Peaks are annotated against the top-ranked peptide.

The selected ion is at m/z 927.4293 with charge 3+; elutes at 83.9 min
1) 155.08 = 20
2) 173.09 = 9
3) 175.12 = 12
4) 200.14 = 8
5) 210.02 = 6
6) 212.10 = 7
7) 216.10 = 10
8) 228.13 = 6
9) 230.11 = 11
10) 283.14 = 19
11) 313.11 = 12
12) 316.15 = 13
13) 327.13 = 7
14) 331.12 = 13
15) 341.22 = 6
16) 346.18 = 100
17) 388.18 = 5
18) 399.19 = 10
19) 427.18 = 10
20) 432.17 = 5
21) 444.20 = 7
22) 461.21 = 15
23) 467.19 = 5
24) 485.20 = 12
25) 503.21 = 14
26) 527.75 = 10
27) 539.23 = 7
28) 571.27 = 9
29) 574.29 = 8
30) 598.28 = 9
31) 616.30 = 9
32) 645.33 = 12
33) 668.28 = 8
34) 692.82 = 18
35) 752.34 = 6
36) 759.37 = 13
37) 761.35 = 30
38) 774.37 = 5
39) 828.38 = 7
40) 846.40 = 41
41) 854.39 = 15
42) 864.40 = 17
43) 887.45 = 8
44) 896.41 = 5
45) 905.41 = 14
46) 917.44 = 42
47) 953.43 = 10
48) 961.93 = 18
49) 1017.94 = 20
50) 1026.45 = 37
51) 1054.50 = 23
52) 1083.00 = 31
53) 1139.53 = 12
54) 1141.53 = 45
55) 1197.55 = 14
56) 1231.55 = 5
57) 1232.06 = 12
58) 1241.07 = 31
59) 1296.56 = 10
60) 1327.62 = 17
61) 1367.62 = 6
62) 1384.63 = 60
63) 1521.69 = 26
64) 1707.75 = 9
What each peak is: {"b2-H2O": 155.08, "b2": 173.09, "y1": 175.12, "int TQ-H2O": 212.10, "int QS": 216.10, "int TQ": 230.11, "b3-H2O": 283.14, "int QSD-H2O": 313.11, "int SDL": 316.15, "int QSD": 331.12, "y3": 346.18, "b4": 388.18, "int TQSD": 432.17, "y4": 461.21, "b5-H2O": 485.20, "b5": 503.21, "y10^2+": 527.75, "int NTWH": 539.23, "y11^2+": 571.27, "y5": 574.29, "b6-H2O": 598.28, "b6": 616.30, "y6": 645.33, "y13^2+": 692.82, "y14-H2O^2+": 752.34, "y7": 759.37, "y14^2+": 761.35, "y8-H2O": 828.38, "y8": 846.40, "y15^2+": 854.39, "y16-NH3^2+": 896.41, "y9": 917.44, "y17-NH3^2+": 953.43, "y17^2+": 961.93, "y18-NH3^2+": 1017.94, "y18^2+": 1026.45, "y10": 1054.50, "y19^2+": 1083.00, "y20^2+": 1139.53, "y11": 1141.53, "y22-H2O^2+": 1231.55, "y22-NH3^2+": 1232.06, "y12": 1327.62, "y13-NH3": 1367.62, "y13": 1384.63, "y14": 1521.69, "y15": 1707.75}
Shortlist: {"ATQSDLIENTWHGWSHASNAIDGNR": 0.99}
Modified residues: none
Calculated monoisotopic mass: 2779.2699 Da
Cleavages seen: 20 of 24
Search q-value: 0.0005
From protein: Uncharacterized protein isoform X1 (LOC106581121, A0A1S3NSH8)
Protein positions: 38-62
Organism: Salmo salar

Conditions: The material is from Salmo salar. Experimental condition: material: blood plasma. The protease used was trypsin. The mass spectrometer used for acquisition was Q Exactive.